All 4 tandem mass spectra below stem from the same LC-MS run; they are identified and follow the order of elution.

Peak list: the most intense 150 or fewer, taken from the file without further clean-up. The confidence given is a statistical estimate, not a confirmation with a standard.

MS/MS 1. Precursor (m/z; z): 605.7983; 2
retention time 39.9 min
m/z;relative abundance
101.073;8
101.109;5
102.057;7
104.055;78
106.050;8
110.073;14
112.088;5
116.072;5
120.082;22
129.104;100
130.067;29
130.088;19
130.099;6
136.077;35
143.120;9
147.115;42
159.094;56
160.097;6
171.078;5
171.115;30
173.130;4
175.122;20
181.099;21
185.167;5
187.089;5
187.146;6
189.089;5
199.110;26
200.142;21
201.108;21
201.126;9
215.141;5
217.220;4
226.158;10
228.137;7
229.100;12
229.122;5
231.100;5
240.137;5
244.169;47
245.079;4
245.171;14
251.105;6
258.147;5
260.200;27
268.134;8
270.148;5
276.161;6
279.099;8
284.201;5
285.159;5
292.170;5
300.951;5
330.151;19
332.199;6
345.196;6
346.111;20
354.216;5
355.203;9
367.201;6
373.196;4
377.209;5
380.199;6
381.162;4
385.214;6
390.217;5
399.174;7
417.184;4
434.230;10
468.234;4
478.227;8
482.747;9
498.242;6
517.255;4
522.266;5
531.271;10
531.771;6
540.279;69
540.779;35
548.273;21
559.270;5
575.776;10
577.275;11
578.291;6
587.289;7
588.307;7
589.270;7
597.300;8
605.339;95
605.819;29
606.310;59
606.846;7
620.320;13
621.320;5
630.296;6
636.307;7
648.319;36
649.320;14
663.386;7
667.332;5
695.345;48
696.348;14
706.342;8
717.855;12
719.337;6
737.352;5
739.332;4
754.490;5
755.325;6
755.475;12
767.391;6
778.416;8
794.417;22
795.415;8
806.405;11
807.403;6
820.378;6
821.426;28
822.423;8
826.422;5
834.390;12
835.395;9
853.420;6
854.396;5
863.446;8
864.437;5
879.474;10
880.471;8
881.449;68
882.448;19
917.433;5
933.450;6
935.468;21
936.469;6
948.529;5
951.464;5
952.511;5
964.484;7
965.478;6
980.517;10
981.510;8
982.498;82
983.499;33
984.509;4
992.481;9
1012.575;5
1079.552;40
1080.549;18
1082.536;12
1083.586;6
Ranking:
- MPTSVFNGTEK (prob. 99%)
Error: +10.0 ppm
Residues the ladder does not order: none
Explained peaks: 101.11 (imm(K)), 102.06 (imm(E)), 104.06 (imm(M)), 120.08 (imm(F)), 129.10 (y1-18), 130.09 (y1-17), 147.12 (y1), 201.11 (a2), 229.10 (b2), 258.15 (y2-18), 276.16 (y2), 330.15 (b3), 377.21 (y3), 385.21 (internal PTSV), 399.17 (b4-18), 417.18 (b4), 434.23 (y4), 482.75 (y9-18^2+), 498.24 (b5-18), 531.27 (y10-18^2+), 531.77 (y10-18^2+ M+1), 540.28 (y10^2+), 540.78 (y10^2+ M+1), 548.27 (y5), 695.35 (y6), 696.35 (y6 M+1), 794.42 (y7), 795.42 (y7 M+1), 834.39 (b8), 835.40 (b8 M+1), 863.45 (y8-18), 881.45 (y8), 882.45 (y8 M+1), 917.43 (b9-18), 964.48 (y9-18), 982.50 (y9), 983.50 (y9 M+1), 984.51 (y9 M+2), 1079.55 (y10), 1080.55 (y10 M+1)

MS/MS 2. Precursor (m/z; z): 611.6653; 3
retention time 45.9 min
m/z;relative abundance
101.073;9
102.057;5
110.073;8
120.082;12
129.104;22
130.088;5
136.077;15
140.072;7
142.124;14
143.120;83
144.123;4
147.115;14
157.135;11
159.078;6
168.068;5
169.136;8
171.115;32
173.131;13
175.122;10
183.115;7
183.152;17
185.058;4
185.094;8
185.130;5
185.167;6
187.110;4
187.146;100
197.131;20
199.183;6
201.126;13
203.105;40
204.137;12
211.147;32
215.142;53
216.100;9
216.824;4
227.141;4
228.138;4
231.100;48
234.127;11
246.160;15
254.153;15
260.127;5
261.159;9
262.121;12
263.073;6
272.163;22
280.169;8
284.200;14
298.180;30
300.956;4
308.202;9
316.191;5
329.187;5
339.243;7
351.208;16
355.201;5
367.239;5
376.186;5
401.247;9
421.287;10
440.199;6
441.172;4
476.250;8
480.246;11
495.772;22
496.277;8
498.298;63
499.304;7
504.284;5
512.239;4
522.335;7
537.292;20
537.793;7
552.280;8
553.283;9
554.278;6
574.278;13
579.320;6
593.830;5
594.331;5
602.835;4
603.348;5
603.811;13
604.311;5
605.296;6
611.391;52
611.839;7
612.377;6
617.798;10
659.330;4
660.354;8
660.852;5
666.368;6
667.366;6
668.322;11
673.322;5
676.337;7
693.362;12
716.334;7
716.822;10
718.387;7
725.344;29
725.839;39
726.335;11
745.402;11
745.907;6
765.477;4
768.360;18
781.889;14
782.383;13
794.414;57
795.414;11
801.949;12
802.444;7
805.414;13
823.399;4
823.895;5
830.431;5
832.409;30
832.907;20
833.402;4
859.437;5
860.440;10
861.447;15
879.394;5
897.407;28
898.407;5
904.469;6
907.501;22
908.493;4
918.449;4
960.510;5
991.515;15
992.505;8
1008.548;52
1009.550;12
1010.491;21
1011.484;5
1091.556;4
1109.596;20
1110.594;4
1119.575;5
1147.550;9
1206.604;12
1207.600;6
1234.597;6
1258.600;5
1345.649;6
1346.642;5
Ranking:
- TEIGLISQSVSDVKDNK (prob. 90%)
Error: +11.6 ppm
Residues the ladder does not order: T1-E2, G4-L5, S9-V10
Explained peaks: 101.07 (imm(Q)), 102.06 (imm(E)), 129.10 (y1-18), 130.09 (y1-17), 147.12 (y1), 203.11 (a2), 231.10 (b2), 261.16 (y2), 316.19 (a3), 376.19 (y3), 504.28 (y4), 603.35 (y5), 603.81 (y11^2+), 604.31 (y11^2+ M+1), 660.35 (y12^2+), 660.85 (y12^2+ M+1), 718.39 (y6), 745.40 (y14^2+), 745.91 (y14^2+ M+1), 801.95 (y15^2+), 802.44 (y15^2+ M+1), 805.41 (y7), 991.52 (y9), 1119.58 (y10), 1206.60 (y11), 1207.60 (y11 M+1)
Further peaks fit a co-eluting peptide: GITINTSHIEYETEAR [z=3] - 171.12 (b2), 175.12 (y1), 246.16 (y2), 272.16 (b3), 476.25 (y4), 605.30 (y5), 768.36 (y6), 897.41 (y7), 1010.49 (y8), 1147.55 (y9)

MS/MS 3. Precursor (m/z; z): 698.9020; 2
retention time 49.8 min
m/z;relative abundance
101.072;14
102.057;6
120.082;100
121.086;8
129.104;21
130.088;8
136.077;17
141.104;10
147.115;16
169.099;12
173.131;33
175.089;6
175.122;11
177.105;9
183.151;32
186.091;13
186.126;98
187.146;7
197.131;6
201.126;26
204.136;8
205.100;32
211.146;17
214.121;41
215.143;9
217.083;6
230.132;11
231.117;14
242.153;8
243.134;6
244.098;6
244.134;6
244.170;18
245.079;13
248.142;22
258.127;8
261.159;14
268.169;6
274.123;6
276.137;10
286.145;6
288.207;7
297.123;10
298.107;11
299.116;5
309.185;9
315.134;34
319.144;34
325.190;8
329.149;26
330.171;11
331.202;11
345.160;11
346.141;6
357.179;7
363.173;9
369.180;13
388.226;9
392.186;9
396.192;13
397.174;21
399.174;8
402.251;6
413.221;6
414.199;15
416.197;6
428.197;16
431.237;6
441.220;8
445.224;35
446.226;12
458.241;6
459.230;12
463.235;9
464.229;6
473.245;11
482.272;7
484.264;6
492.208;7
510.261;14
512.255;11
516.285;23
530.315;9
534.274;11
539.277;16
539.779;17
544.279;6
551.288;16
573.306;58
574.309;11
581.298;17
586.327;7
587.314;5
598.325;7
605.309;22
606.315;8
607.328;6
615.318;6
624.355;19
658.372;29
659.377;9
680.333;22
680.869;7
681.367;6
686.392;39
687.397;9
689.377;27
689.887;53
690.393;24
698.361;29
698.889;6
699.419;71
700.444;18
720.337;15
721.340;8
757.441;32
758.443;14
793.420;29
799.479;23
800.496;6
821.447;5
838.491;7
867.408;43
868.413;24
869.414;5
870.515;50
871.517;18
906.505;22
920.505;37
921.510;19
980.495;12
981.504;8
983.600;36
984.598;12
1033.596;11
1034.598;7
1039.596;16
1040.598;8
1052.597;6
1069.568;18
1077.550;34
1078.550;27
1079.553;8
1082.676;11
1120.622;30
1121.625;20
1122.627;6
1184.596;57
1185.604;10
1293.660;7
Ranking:
- QGEVIAILGPSGAGK (prob. 99%)
Error: +12.4 ppm
Residues the ladder does not order: Q1-G2, P10-A13
Explained peaks: 101.07 (a1), 102.06 (imm(E)), 129.10 (y1-18), 130.09 (y1-17), 147.12 (y1), 186.09 (b2), 186.13 (y2-18), 204.14 (y2), 268.17 (internal LGP), 286.15 (internal GEV), 297.12 (b3-18), 298.11 (b3-17), 315.13 (b3), 396.19 (b4-18), 397.17 (b4-17), 414.20 (b4), 510.26 (b5-17), 516.29 (y6), 573.31 (y7), 574.31 (y7 M+1), 581.30 (b6-17), 598.33 (b6), 686.39 (y8), 687.40 (y8 M+1), 799.48 (y9), 870.52 (y10), 871.52 (y10 M+1), 983.60 (y11), 984.60 (y11 M+1), 1082.68 (y12)
Further peaks fit a co-eluting peptide: QFSLYVQQNLR [z=2] - 175.12 (y1), 276.14 (b2), 288.21 (y2), 363.17 (b3), 402.25 (y3), 530.32 (y4), 658.37 (y5), 757.44 (y6), 920.51 (y7), 1033.60 (y8), 1120.62 (y9)

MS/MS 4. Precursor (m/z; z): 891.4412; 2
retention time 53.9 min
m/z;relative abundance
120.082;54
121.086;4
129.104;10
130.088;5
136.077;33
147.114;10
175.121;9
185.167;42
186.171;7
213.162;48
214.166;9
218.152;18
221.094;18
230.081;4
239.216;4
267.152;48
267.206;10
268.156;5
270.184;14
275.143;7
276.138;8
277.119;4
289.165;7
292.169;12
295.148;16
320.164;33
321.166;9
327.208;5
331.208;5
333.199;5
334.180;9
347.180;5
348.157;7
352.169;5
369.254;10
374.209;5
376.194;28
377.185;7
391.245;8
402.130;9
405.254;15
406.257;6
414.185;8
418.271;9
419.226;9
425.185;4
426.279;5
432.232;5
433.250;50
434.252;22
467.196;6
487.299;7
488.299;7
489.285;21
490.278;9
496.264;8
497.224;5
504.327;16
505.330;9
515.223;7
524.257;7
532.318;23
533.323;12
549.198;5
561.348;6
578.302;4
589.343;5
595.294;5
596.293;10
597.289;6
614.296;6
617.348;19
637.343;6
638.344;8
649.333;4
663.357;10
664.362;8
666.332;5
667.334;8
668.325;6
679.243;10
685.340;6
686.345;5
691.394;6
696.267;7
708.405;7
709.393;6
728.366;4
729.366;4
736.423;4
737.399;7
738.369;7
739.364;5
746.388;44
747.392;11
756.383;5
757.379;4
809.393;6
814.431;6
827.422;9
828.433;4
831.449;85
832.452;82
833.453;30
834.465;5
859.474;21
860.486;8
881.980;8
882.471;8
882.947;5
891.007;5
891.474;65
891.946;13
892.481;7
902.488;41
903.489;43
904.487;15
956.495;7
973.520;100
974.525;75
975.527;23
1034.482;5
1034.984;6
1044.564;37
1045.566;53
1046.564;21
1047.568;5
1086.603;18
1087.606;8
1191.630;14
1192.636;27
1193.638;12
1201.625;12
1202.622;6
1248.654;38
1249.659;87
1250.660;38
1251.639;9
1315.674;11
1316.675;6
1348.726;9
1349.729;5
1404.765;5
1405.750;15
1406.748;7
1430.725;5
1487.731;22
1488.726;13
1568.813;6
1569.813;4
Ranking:
- FFGDNDINIEQLSNR (prob. 99%)
Error: +16.7 ppm
Residues the ladder does not order: none
Explained peaks: 120.08 (imm(F)), 121.09 (imm(F) M+1), 175.12 (y1), 267.15 (a2), 268.16 (a2 M+1), 289.17 (y2), 295.15 (b2), 352.17 (b3), 376.19 (y3), 402.13 (internal GDND), 467.20 (b4), 489.29 (y4), 617.35 (y5), 649.33 (y11-18^2+), 679.24 (b6-17), 696.27 (b6), 746.39 (y6), 747.39 (y6 M+1), 809.39 (y14-17^2+), 859.47 (y7), 956.50 (y8-17), 973.52 (y8), 974.53 (y8 M+1), 975.53 (y8 M+2), 1086.60 (y9), 1087.61 (y9 M+1), 1201.63 (y10), 1202.62 (y10 M+1), 1315.67 (y11), 1316.68 (y11 M+1), 1487.73 (y13), 1488.73 (y13 M+1)
Further peaks fit a co-eluting peptide: LVYGVGFAAAPAMNTVAK [z=2] - 147.11 (y1), 213.16 (b2), 218.15 (y2), 418.27 (y4), 433.25 (b4), 532.32 (b5), 589.34 (b6), 663.36 (y6), 831.45 (y8), 902.49 (y9), 1044.56 (y11), 1191.63 (y12), 1248.65 (b13)

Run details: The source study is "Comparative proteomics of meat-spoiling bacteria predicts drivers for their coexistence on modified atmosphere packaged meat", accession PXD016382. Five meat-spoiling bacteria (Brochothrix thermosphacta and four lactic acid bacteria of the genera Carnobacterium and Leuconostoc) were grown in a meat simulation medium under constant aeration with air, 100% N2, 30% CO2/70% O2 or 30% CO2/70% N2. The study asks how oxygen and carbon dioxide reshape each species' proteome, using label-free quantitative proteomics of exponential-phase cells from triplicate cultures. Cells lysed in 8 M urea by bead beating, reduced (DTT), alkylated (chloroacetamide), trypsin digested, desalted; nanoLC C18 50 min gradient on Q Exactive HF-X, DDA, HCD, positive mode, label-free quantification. Sample details: material: bacterial cells; medium: meat simulation medium; time: exponential growth phase. The protease used was trypsin. Fragment spectra were generated by HCD and measured on Q Exactive HF-X.